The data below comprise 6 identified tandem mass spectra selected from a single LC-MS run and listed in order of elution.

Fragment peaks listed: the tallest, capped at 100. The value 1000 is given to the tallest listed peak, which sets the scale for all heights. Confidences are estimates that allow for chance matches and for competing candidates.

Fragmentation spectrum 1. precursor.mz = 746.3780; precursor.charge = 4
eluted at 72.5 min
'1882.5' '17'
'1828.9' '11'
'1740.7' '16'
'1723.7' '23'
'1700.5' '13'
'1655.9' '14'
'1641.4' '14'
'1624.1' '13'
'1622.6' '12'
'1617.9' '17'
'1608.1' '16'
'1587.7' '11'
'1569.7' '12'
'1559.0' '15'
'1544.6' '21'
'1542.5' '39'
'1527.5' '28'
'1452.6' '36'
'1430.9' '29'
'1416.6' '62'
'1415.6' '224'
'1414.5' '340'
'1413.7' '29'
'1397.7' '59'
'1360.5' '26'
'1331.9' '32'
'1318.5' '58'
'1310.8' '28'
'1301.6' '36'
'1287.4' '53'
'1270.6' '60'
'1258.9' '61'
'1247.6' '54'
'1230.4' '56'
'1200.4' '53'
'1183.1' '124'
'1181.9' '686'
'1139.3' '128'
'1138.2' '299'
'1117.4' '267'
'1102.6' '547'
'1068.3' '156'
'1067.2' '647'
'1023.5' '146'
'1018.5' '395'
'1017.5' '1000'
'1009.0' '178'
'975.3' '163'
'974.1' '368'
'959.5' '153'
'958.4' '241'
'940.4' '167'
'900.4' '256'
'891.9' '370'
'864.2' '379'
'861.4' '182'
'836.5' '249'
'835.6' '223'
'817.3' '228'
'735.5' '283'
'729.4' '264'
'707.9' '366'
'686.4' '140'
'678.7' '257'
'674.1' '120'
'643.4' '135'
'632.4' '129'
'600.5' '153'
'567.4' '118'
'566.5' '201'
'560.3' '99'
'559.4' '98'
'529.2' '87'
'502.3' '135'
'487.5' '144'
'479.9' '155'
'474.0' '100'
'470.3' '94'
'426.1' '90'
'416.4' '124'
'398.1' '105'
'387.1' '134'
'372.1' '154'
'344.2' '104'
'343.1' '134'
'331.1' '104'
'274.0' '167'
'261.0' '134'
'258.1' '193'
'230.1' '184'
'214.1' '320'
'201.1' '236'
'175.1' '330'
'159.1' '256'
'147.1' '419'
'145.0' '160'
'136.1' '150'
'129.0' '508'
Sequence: SSGSADLSAAVSFQEKPSINWASLRENK picked at isotope +3
Probability: 99%
Next best: nothing close
Chemical formula: C128H203N37O45; Intensity explained: 57%
Assigned peaks:
- 129.0: y1-H2O
- 147.1: y1
- 159.1: immonium W
- 175.1: b2
- 214.1: b3-H2O
- 261.0: y2
- 372.1: b5-H2O or y3-H2O
- 502.3: y8²⁺
- 529.2: y4-NH3
- 559.4: y9²⁺
- 678.7: y17³⁺
- 707.9: y12²⁺
- 729.4: y6-NH3 or y19-H2O³⁺
- 735.5: y19³⁺
- 817.3: y7
- 836.5: y14²⁺
- 864.2: y23³⁺ or b25³⁺
- 900.4: y15²⁺
- 974.1: y16²⁺
- 1017.5: y17²⁺
- 1067.2: y18²⁺
- 1102.6: y19²⁺
- 1117.4: y9 or b22²⁺
- 1138.2: y20²⁺
- 1181.9: y21²⁺
- 1230.4: y10
- 1360.5: b26²⁺
- 1397.7: y12-NH3
- 1414.5: y12
- 1415.6: y12 iso1
- 1542.5: y13

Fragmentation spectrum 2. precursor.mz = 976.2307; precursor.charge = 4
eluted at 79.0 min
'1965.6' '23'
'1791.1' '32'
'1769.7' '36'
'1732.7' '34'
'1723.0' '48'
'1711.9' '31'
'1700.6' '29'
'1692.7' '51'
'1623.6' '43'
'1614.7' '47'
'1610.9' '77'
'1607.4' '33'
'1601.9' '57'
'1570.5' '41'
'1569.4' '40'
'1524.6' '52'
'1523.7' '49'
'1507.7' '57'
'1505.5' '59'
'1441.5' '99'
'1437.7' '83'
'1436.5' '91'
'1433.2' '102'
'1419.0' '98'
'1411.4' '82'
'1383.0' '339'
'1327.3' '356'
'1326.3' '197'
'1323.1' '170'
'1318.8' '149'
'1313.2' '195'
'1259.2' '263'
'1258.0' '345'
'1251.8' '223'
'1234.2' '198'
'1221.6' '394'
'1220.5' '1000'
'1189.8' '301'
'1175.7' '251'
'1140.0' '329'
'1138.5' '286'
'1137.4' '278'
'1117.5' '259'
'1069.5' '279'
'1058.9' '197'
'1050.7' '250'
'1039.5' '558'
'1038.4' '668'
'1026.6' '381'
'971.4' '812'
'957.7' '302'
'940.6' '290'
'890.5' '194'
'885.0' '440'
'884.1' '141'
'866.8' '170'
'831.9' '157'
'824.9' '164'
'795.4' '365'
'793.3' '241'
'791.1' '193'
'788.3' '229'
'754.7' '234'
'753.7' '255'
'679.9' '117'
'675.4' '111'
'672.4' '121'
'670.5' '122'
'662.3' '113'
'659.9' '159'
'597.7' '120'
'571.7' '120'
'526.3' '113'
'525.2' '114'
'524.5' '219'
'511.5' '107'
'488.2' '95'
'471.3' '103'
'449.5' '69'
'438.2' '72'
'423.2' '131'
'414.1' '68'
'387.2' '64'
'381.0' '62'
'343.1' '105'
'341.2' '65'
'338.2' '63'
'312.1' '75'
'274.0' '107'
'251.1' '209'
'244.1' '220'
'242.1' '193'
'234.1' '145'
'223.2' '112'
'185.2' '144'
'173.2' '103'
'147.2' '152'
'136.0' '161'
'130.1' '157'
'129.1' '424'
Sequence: IHYNKDGSYDM[Oxidation]QIQDKVLNVSGELVNEGDVTYIK picked at isotope +1
Probability: 95%
Next best: nothing close
Chemical formula: C170H266N44O59S; Intensity explained: 35%; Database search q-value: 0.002
Assigned peaks:
- 129.1: y1-H2O
- 136.0: immonium Y
- 147.2: y1
- 223.2: a2
- 242.1: y2-H2O
- 251.1: b2
- 312.1: y5²⁺
- 414.1: b3
- 423.2: y3
- 524.5: y4
- 597.7: b10²⁺
- 795.4: y7
- 971.4: precursor-H2O⁴⁺
- 1026.6: b17²⁺
- 1038.4: y9
- 1039.5: y9 iso1
- 1137.4: y10
- 1140.0: b19²⁺
- 1189.8: b20²⁺
- 1326.3: b23²⁺
- 1383.0: b24²⁺
- 1436.5: y13
- 1523.7: y14
- 1524.6: y14 iso1
- 1623.6: y29²⁺
- 1692.7: b14-NH3

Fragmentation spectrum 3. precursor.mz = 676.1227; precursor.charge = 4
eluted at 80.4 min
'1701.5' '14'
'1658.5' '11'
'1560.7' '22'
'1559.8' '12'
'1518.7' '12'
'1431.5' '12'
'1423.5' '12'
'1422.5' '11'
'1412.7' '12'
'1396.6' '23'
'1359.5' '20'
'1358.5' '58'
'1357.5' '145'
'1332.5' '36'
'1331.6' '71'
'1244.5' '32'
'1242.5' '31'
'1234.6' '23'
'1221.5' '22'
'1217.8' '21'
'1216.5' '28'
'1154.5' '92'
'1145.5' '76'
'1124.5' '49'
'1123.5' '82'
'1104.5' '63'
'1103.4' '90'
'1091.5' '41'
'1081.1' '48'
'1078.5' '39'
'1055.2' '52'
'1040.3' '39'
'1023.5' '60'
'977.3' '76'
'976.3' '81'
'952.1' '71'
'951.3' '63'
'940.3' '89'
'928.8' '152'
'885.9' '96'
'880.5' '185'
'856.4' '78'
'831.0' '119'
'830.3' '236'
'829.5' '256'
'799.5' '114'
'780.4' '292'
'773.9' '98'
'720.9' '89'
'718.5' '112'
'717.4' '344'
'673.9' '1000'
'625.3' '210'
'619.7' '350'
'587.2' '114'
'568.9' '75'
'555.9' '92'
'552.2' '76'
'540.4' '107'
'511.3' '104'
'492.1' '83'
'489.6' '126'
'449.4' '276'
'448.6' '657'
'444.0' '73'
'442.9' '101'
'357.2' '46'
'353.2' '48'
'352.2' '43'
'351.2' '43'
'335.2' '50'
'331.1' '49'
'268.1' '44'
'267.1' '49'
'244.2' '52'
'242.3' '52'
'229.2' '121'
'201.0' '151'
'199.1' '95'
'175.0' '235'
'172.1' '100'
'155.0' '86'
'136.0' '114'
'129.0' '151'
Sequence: MAGAAHFLGPSNLSPGLTPLIVPQRR picked at isotope +1
Probability: 85%
Next best: MAGAAHFLGPSN[Deamidated]LSPGLTPLIVPQRR - 10%
A deamidated peptide is hard to tell from a heavier isotope of the unmodified one.
Chemical formula: C121H198N36O32S; Intensity explained: 28%; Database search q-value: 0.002
Assigned peaks, taking the likeliest candidate:
- 175.0: y1 or a2
- 511.3: a6
- 540.4: y9²⁺
- 625.3: b13-H2O²⁺ or y11²⁺
- 673.9: y12²⁺
- 717.4: y13²⁺
- 773.9: y14²⁺
- 799.5: b8
- 856.4: b9
- 1040.3: b11
- 1154.5: b12
- 1221.5: y23²⁺

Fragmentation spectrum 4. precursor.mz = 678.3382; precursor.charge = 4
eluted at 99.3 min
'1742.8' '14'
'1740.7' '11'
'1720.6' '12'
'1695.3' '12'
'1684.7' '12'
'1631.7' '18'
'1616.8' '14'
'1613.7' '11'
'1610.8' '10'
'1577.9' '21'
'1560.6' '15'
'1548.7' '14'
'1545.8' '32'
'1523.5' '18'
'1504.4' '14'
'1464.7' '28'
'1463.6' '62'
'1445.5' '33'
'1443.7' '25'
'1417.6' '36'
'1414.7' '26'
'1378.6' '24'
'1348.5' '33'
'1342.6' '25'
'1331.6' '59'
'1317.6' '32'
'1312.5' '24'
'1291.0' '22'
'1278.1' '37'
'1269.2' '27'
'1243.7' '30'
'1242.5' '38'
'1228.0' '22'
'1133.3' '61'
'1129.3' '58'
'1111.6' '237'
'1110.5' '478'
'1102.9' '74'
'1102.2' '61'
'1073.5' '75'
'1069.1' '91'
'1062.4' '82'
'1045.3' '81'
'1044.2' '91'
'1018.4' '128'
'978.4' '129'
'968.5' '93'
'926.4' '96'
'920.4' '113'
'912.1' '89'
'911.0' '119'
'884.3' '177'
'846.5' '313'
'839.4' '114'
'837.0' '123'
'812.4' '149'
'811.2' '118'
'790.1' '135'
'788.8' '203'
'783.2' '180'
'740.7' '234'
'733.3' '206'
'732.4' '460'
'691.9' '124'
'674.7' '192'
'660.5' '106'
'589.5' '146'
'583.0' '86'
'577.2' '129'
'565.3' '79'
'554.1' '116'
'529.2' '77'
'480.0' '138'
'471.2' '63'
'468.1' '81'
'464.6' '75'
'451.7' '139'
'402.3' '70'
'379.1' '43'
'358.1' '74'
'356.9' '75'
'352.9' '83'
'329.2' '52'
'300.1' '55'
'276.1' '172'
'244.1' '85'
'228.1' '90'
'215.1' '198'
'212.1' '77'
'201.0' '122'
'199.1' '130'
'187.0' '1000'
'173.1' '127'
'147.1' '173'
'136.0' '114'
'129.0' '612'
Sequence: DVFKPSTNEDLDELLRVEEGFEK picked at isotope +1
Probability: 99%
Next best: nothing close
Chemical formula: C119H185N29O43; Intensity explained: 44%; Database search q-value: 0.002
Assigned peaks:
- 129.0: y1-H2O
- 147.1: y1
- 187.0: a2
- 212.1: y3²⁺
- 215.1: b2
- 276.1: y2
- 674.7: y11²⁺
- 732.4: y12²⁺
- 740.7: y19³⁺
- 788.8: y13²⁺
- 846.5: y14²⁺
- 911.0: y15²⁺
- 1018.4: b9 or y17²⁺
- 1062.4: y18²⁺
- 1110.5: y19²⁺
- 1348.5: y11
- 1463.6: y12
- 1464.7: y12 iso1

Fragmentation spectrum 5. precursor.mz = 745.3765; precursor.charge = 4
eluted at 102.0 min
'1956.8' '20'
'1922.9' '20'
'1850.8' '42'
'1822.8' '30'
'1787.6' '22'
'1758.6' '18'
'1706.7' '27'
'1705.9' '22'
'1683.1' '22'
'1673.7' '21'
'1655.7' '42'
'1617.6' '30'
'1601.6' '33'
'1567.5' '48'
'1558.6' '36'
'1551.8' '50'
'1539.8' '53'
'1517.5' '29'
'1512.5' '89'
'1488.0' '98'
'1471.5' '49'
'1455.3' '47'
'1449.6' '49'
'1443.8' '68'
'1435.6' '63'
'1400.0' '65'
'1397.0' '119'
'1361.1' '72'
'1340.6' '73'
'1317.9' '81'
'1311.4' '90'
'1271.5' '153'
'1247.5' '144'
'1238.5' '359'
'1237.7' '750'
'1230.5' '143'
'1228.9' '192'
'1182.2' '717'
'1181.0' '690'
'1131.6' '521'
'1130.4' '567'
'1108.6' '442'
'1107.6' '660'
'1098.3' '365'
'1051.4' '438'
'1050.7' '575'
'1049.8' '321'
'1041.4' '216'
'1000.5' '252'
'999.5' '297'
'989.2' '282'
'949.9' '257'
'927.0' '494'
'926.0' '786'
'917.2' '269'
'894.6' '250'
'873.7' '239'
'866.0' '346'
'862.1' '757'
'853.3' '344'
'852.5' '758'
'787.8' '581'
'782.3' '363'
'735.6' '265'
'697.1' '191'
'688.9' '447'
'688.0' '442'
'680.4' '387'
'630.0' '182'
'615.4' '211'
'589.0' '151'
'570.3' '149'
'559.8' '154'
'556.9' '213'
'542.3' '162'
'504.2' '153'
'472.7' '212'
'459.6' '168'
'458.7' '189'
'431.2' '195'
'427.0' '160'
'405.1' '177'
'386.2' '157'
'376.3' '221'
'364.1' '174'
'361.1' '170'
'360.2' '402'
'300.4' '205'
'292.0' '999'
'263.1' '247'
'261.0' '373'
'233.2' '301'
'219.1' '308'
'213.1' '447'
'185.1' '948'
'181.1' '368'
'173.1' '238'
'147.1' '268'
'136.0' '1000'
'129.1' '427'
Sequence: LVYQIFDTFFSEQIEKDADKENGIK picked at isotope +1
Probability: 99%
Next best: nothing close
Chemical formula: C136H205N31O44; Intensity explained: 36%; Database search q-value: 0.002
Assigned peaks:
- 129.1: y1-H2O
- 136.0: immonium Y
- 147.1: y1
- 185.1: a2
- 213.1: b2
- 376.3: b3
- 431.2: y4
- 504.2: b4
- 542.3: y5-H2O
- 680.4: y12²⁺
- 735.6: y13-H2O²⁺
- 787.8: y20³⁺
- 852.5: y15²⁺
- 926.0: y16²⁺
- 999.5: y17²⁺
- 1049.8: y18²⁺
- 1107.6: y19²⁺
- 1181.0: y20²⁺
- 1237.7: y21²⁺
- 1488.0: y13
- 1601.6: b13-NH3
- 1850.8: y16

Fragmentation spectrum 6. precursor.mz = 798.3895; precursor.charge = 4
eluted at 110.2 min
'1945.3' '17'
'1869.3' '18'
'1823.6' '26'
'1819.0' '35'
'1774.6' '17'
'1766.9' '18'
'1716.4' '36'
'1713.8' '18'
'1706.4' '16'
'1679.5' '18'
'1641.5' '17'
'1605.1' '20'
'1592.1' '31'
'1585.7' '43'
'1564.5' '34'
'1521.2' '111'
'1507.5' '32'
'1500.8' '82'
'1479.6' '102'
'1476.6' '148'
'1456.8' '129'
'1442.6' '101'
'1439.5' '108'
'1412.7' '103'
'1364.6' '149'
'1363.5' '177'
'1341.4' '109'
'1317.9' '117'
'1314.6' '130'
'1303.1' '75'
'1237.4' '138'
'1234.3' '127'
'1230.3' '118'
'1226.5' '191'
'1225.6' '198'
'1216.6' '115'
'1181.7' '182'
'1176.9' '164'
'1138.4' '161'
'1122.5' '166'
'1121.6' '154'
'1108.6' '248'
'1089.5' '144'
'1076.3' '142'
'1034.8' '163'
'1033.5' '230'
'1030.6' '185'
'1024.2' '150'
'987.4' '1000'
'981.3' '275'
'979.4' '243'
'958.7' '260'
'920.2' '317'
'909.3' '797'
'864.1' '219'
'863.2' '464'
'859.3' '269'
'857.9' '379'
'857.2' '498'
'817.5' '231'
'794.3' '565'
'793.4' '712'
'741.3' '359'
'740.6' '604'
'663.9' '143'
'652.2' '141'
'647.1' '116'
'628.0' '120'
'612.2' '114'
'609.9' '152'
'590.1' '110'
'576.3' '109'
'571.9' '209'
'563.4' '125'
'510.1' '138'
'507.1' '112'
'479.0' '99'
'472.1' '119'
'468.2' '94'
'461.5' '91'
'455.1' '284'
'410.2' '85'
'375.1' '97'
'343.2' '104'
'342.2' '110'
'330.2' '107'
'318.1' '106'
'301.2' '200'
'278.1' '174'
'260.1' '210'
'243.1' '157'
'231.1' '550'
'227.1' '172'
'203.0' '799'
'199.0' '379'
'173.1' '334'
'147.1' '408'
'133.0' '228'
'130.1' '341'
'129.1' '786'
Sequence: TESDGLHSFFLEIKETTESLRGEFSAMK picked at isotope +1
Probability: 99%
Next best: nothing close
Chemical formula: C140H217N35O48S; Intensity explained: 45%; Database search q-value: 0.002
Assigned peaks:
- 129.1: y1-H2O
- 147.1: y1
- 203.0: a2
- 231.1: b2
- 260.1: y2-H2O
- 278.1: y2
- 318.1: b3
- 472.1: b5-H2O
- 563.4: y10²⁺
- 609.9: y16³⁺
- 628.0: y11²⁺
- 740.6: b7
- 793.4: y14²⁺
- 817.5: y21³⁺
- 857.2: y15²⁺
- 863.2: y22³⁺
- 920.2: y24³⁺
- 987.4: y26³⁺
- 1076.3: b19²⁺
- 1108.6: y19²⁺ or y10-NH3
- 1121.6: b10
- 1216.6: y21-H2O²⁺ or b11-H2O
- 1225.6: y21²⁺
- 1363.5: b12
- 1364.6: b12 iso1
- 1456.8: y13 or b26²⁺
- 1476.6: b13
- 1585.7: y14
- 1713.8: y15

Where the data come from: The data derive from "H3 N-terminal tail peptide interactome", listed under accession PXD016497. The sample material stems from Xenopus laevis. The sample: material: egg extract; extract: biotinylated H3.3 N-terminal tail peptide pull-down, streptavidin beads. Enzyme used for proteolysis: trypsin. Instrument: Orbitrap Fusion; fragmentation: HCD. MS2 resolution: low (0.5 m/z tolerance).